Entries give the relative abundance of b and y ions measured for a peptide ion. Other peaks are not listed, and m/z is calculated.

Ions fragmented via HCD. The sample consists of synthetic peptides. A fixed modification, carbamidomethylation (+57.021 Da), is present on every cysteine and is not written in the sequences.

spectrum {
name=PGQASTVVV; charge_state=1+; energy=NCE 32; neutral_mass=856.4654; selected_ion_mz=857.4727
m/z	intensidade	atribuição
283.140	999	b3
354.177	819	b4
641.325	330	b7
441.209	310	b5
740.394	240	b8
542.257	210	b6
155.081	40	b2
217.155	30	y2
}

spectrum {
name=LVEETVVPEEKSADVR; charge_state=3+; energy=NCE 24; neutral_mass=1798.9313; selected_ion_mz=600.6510
m/z	intensidade	atribuição
794.397	999	y14(2+)
213.160	480	b2
515.762	400	y9(2+)
274.187	380	y2
565.296	260	y10(2+)
665.354	250	y12(2+)
729.875	250	y13(2+)
1030.516	190	y9
614.830	130	y11(2+)
843.931	100	y15(2+)
342.202	90	b3
471.245	40	b4
547.283	30	y5
572.293	30	b5
1129.585	30	y10
402.714	20	y7(2+)
671.361	20	b6
175.119	10	y1
675.378	10	y6
770.429	10	b7
804.421	10	y7
}

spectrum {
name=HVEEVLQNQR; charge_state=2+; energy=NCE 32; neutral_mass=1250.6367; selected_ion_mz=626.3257
m/z	intensidade	atribuição
1015.517	999	y8
237.135	450	b2
1114.585	270	y9
886.474	170	y7
658.363	110	y5
757.432	110	y6
594.288	80	b5
175.119	60	y1
495.220	50	b4
545.279	50	y4
366.177	20	b3
707.372	20	b6
}

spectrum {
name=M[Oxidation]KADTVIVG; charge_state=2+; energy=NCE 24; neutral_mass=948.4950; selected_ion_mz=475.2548
m/z	intensidade	atribuição
775.402	999	b7
662.318	490	b6
175.108	460	y2
388.205	250	b7(2+)
437.739	110	b8(2+)
288.192	40	y3
331.663	40	b6(2+)
563.249	20	b5
276.138	10	b2
}

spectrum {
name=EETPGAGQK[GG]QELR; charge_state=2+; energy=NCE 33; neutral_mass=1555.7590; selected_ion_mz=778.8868
m/z	intensidade	atribuição
599.320	999	y10(2+)
1197.633	410	y10
972.522	250	y7
1100.581	180	y9
649.844	150	y11(2+)
259.092	130	b2
787.442	100	y5
1043.559	90	y8
288.203	80	y2
545.304	70	y4
175.119	50	y1
550.794	50	y9(2+)
915.501	50	y6
417.246	40	y3
522.283	30	y8(2+)
1298.681	30	y11
360.140	20	b3
486.765	20	y7(2+)
}

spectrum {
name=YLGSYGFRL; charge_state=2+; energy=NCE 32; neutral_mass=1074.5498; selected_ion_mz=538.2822
m/z	intensidade	atribuição
799.410	999	y7
912.494	140	y8
277.155	100	b2
492.293	80	y4
655.356	80	y5
742.388	80	y6
132.102	30	y1
334.176	20	b3
435.271	10	y3
}

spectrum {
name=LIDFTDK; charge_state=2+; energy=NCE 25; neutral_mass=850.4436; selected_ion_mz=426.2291
m/z	intensidade	atribuição
625.283	999	y5
738.367	250	y6
227.175	150	b2
510.256	110	y4
363.187	70	y3
262.140	50	y2
147.113	30	y1
342.202	20	b3
}

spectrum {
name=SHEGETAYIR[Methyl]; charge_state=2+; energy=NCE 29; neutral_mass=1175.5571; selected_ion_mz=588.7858
m/z	intensidade	atribuição
225.098	999	b2
952.473	989	y8
823.431	629	y7
545.270	400	y9(2+)
354.141	350	b3
637.367	150	y5
189.135	90	y1
540.205	60	b5
766.409	60	y6
411.162	30	b4
465.282	30	y3
875.353	30	b8
712.290	20	b7
988.437	20	b9
302.219	10	y2
641.253	10	b6
}

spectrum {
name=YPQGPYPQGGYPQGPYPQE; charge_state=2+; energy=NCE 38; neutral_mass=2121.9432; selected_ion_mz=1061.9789
m/z	intensidade	atribuição
373.172	999	y3
543.256	240	b5
276.119	200	y2
706.320	120	b6
261.123	100	b2
446.203	100	b4
1045.474	100	b10
1208.537	80	b11
389.182	50	b3
536.235	50	y4
690.309	40	y6
915.421	40	y8
931.431	40	b8
633.288	30	y5
148.060	20	y1
988.452	10	b9
}

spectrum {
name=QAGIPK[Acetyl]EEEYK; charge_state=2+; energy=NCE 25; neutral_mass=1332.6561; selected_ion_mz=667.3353
m/z	intensidade	atribuição
964.462	999	y7
482.735	380	y7(2+)
370.208	160	b4
1134.568	130	y9
257.124	120	b3
200.103	90	b2
310.176	40	y2
697.304	30	y5
568.261	20	y4
867.409	20	y6
1077.546	20	y8
1205.605	20	y10
147.113	10	y1
539.277	10	y8(2+)
}

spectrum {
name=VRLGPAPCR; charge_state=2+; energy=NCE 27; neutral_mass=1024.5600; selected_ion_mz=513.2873
m/z	intensidade	atribuição
770.398	999	y7
594.372	909	b6
175.119	629	y1
657.314	589	y6
256.177	450	b2
851.456	370	b8
600.292	340	y5
432.202	200	y3
369.261	120	b3
300.650	90	y5(2+)
346.216	90	b7(2+)
463.753	90	y8(2+)
385.703	80	y7(2+)
426.282	80	b4
503.239	70	y4
426.231	50	b8(2+)
}

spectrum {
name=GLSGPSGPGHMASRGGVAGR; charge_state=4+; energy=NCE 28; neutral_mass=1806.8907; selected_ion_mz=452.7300
m/z	intensidade	atribuição
498.585	999	y16(3+)
626.820	559	y13(2+)
546.602	500	y18(3+)
655.331	500	y14(2+)
698.847	480	y15(2+)
517.592	450	y17(3+)
499.251	270	b6
437.223	230	y14(3+)
466.234	220	y15(3+)
171.113	200	b2
481.253	170	y10(2+)
415.733	100	y9(2+)
578.294	100	y12(2+)
418.216	90	y13(3+)
747.373	80	y16(2+)
549.783	60	y11(2+)
703.833	50	b16(2+)
258.145	40	b3
469.558	40	b16(3+)
175.119	30	y1
366.858	30	y11(3+)
380.215	20	y8(2+)
516.289	20	y6
646.812	20	b14(2+)
}